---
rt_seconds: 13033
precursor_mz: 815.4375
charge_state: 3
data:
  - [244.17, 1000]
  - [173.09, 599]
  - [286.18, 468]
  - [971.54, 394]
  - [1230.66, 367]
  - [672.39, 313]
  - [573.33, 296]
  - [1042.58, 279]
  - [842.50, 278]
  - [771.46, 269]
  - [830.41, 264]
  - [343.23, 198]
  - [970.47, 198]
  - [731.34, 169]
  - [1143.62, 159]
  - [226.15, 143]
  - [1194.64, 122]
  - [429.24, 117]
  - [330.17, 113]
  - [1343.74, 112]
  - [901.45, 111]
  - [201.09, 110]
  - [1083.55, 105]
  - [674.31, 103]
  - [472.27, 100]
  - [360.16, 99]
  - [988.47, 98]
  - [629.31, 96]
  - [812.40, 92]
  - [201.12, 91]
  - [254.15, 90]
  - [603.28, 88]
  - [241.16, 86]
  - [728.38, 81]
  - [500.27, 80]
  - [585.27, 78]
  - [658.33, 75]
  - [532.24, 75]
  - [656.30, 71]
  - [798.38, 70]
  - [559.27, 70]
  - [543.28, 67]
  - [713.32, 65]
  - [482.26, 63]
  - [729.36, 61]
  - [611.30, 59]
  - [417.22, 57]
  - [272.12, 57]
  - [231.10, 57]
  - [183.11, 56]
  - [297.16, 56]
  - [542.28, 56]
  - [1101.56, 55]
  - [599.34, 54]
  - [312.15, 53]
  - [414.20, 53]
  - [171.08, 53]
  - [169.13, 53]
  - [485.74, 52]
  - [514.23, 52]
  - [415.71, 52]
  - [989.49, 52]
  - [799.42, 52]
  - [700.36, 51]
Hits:
  TALMDAAGVASLLSTAEAVVTEVPK	0.99
Elemental formula: C106H182N26O37S | Theoretical neutral mass: 2443.2880 Da | Error: +1.1 ppm | Bonds covered: 21 of 24 | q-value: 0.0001 | From protein: 60 kDa heat shock protein, mitochondrial (HSPD1, H0ZJV4) | Neutral mass: 2443.291 Da | Residues the ladder does not order: T1-A2, A7-G8, P24-K25
Explained peaks: {"244.17": "y2", "343.23": "y3", "472.27": "y4", "573.33": "y5", "672.39": "y6", "771.46": "y7", "842.50": "y8", "971.54": "y9", "1042.58": "y10", "1143.62": "y11", "1230.66": "y12", "1343.74": "y13", "173.09": "b2", "286.18": "b3", "417.22": "b4", "532.24": "b5", "603.28": "b6", "731.34": "b8", "830.41": "b9", "901.45": "b10", "988.47": "b11", "1101.56": "b12", "226.15": "y2-H2O", "514.23": "b5-H2O", "585.27": "b6-H2O", "656.30": "b7-H2O", "812.40": "b9-H2O", "970.47": "b11-H2O", "1083.55": "b12-H2O", "183.11": "int. SL-H2O", "201.09": "int. AE", "201.12": "int. SL", "231.10": "int. TE", "272.12": "int. AEA", "312.15": "int. VTE-H2O", "330.17": "int. VTE", "360.16": "int. LMD", "429.24": "int. VVTE"}

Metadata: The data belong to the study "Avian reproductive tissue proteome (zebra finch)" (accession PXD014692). Species: Taeniopygia guttata. Experimental condition: run type: fraction series; extract: RIPA buffer protein extract, SDS-PAGE in-gel tryptic digest. Digested with trypsin. Instrument: Q Exactive (fragmentation by HCD).